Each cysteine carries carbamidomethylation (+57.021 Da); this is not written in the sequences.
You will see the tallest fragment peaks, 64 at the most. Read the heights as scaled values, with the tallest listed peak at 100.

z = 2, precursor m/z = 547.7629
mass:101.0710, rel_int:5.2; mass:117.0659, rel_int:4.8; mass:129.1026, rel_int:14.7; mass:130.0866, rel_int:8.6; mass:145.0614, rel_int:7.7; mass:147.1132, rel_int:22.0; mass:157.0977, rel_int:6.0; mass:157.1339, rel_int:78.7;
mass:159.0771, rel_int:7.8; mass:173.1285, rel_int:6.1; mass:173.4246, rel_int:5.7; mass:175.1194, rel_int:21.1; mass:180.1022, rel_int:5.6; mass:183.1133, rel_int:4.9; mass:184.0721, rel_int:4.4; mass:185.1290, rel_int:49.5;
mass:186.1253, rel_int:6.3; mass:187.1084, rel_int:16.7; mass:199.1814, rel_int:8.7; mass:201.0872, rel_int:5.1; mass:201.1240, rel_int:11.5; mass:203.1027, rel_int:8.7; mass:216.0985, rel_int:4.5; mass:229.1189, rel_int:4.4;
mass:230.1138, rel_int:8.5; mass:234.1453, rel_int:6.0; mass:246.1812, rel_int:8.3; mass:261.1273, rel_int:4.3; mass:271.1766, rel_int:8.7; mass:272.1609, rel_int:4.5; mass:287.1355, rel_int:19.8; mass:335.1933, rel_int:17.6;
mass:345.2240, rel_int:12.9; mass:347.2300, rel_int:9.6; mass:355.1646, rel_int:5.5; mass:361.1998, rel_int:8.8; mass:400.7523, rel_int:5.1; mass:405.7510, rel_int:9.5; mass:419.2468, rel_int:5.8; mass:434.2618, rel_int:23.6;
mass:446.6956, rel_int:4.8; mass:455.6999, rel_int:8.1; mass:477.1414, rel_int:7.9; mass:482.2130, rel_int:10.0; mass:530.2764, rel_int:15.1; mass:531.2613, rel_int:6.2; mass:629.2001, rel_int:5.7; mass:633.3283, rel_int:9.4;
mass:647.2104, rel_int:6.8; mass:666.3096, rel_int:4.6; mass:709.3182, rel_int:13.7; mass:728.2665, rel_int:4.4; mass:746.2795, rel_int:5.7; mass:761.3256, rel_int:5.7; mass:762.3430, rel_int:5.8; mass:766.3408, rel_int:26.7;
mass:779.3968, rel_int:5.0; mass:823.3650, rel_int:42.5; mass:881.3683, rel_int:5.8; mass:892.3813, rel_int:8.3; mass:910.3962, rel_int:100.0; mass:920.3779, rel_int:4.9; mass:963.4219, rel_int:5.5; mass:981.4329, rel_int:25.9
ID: LASGGCDSTVK
Probability: 99%
Modifications: only the fixed ones
Elemental formula: C43H75N13O18S
Theoretical neutral mass: 1093.5074 Da
Error: +3.5 ppm
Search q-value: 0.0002
Species: Arabidopsis thaliana
Observed mass: 1093.511 Da
Ions assigned:
- int SG-CO, 117.0659
- y1-H2O, 129.1026
- y1-NH3, 130.0866
- int SG, 145.0614
- y1, 147.1132
- a2, 157.1339
- int AS, 159.0771
- int TV-CO, 173.1285
- int TV-H2O, 183.1133
- b2, 185.1290
- int TV, 201.1240
- int ASG, 216.0985
- y2, 246.1812
- b3, 272.1609
- y3, 347.2300
- y6++, 355.1646
- y4, 434.2618
- y9-H2O++, 446.6956
- y9++, 455.6999
- y10-H2O++, 482.2130
- y6, 709.3182
- y7, 766.3408
- y8, 823.3650
- y9-H2O, 892.3813
- y9, 910.3962
- y10-H2O, 963.4219
- y10, 981.4329

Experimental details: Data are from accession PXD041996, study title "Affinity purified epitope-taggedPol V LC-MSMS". The biological material was derived from Arabidopsis thaliana. Sample conditions: strain: T87 cell line; material: cultured cells; genotype: stably expressing 3xFLAG-10xHis-NRPE1 and GFP; extract: anti-FLAG affinity purified Pol V complex; medium: JPL3 medium. Protease used: trypsin. The fragmentation method was HCD, and the measurements were made on Q Exactive.